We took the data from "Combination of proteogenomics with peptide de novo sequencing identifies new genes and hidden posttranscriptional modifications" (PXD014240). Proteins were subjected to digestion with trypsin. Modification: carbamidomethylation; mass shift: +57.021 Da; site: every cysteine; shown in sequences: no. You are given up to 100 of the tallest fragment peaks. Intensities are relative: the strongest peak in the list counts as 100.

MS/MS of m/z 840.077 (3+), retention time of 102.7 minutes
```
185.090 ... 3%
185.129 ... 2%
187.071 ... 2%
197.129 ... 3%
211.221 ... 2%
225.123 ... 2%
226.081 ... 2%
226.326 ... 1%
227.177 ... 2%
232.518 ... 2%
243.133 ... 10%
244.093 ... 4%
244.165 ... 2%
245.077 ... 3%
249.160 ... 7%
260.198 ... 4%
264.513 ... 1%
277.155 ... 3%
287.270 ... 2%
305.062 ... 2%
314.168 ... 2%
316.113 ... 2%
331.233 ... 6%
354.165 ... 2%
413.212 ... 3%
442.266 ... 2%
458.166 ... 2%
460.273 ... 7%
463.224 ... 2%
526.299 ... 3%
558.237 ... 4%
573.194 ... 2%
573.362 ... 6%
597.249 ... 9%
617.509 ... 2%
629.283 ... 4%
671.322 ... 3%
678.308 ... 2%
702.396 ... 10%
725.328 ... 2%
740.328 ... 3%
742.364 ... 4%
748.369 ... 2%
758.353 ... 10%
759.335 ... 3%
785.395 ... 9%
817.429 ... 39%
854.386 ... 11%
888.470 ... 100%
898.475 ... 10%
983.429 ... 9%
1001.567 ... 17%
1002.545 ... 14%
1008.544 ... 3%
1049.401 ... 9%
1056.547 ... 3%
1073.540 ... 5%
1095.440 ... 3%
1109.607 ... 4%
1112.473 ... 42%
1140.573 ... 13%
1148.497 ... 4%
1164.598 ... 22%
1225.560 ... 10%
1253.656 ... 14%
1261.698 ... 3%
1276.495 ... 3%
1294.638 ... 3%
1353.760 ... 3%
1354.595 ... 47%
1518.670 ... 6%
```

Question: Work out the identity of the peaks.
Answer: y2 +LK = 260.198, y3 +A = 331.233, y4 +E = 460.273, y5 +I = 573.362, y6 +E = 702.396, y7 +D = 817.429, y8 +A = 888.470, y10 +YL = 1164.598, b2 +(-17.03)-QL = 225.123, b3 +E = 354.165, b5 +NE = 597.249, b7 +KE = 854.386, b8 +E = 983.429, b9 +E = 1112.473, b10 +L = 1225.560, b11 +E = 1354.595, b12^2 +Y = 759.335, y4-H2O = 442.266, b9-NH3 = 1095.440, a2 = 197.129, internal LA = 185.129, internal AD = 187.071, internal EN-H2O = 226.081, internal LE = 243.133, internal EN = 244.093, internal DE = 245.077, internal YL-CO = 249.160, internal YL = 277.155, internal IEA = 314.168, internal ADE = 316.113

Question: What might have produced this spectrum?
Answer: (-17.03)-QLENEKEEELEYLADEIEALK (very strong)
Looks chimeric with: MPCAEDYLSVVLNQLCVLHEK, charge 3, m/z 840.08; its peaks: y3 = 413.212, y4 = 526.299, y6 = 785.395, y7 = 898.475, y9 = 1140.573, y10 = 1253.656